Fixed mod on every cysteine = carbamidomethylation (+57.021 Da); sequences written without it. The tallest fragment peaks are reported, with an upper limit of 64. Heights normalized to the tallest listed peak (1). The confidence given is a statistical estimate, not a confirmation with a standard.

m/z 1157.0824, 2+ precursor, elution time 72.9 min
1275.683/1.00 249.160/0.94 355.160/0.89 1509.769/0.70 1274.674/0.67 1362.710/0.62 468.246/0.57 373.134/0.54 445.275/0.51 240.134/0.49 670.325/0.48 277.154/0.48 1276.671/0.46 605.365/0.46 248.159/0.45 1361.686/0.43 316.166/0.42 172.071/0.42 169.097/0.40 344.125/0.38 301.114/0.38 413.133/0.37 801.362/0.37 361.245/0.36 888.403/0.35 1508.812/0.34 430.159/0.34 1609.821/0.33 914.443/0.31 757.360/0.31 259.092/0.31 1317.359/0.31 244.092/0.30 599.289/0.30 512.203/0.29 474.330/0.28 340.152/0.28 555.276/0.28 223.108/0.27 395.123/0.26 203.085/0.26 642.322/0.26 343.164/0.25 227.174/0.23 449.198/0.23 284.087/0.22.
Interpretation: YLGNEEVFSPEQIMAMLLTK - 0.90
Chemical formula: C104H165N23O32S2; Error: +3.0 ppm; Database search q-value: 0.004; Precursor neutral mass: 2312.150 Da
Fragment annotation: y_11 iso1 = 1275.683 | a_2 = 249.160 | PEQ internal = 355.160 | y_11 = 1274.674 | PEQI internal = 468.246 | NEE internal = 373.134 | PEQIMA internal = 670.325 | b_2 = 277.154 | y_5 = 605.365 | y_2 = 248.159 | b_3-H2O = 316.166 | GNE internal = 301.114 | y_3 = 361.245 | y_13 = 1508.812 | GNEE internal = 430.159 | y_4 = 474.330

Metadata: Proteins were digested with trypsin. Instrument used: Orbitrap Fusion Lumos.